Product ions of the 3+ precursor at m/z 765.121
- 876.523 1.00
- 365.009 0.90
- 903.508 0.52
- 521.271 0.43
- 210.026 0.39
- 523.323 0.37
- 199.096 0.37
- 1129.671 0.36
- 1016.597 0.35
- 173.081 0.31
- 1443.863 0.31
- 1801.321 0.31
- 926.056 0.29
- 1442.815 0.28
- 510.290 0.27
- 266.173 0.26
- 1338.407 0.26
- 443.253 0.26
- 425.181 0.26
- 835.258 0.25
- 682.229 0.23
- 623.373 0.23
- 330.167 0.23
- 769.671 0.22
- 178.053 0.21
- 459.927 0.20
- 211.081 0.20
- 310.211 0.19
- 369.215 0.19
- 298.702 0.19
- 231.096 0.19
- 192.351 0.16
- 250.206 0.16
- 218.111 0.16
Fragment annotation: 903.508 -> y8, 1016.597 -> y9, 1129.671 -> y10, 1442.815 -> y13, 876.523 -> y16²⁺, 926.056 -> y17²⁺, 330.167 -> b3, 443.253 -> b4, 310.211 -> internal-LVP, 510.290 -> internal-PLVAE, 623.373 -> internal-PLVAEI
Best match: VTELVPLVAEILIKEFGAVPR
Probability: 90%
Modified residues: none | Molecular formula: C108H181N25O29 | Monoisotopic mass: 2292.3457 Da | Explained intensity: 38% | Bond coverage: 7 of 20 | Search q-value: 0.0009 | Precursor neutral mass: 2292.341 Da | Order not fixed by the main ion series: V1-E3, P6-V8, A9-I11, K14-R21

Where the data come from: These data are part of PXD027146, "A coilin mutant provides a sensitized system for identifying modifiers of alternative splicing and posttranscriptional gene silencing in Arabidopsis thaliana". The specimen is from Arabidopsis thaliana. Sample details: strain: Col-0; material: seedlings; time: 2 weeks old. Protein cleavage by trypsin. The peptide ions were fragmented by HCD; the mass spectrometer was Q Exactive.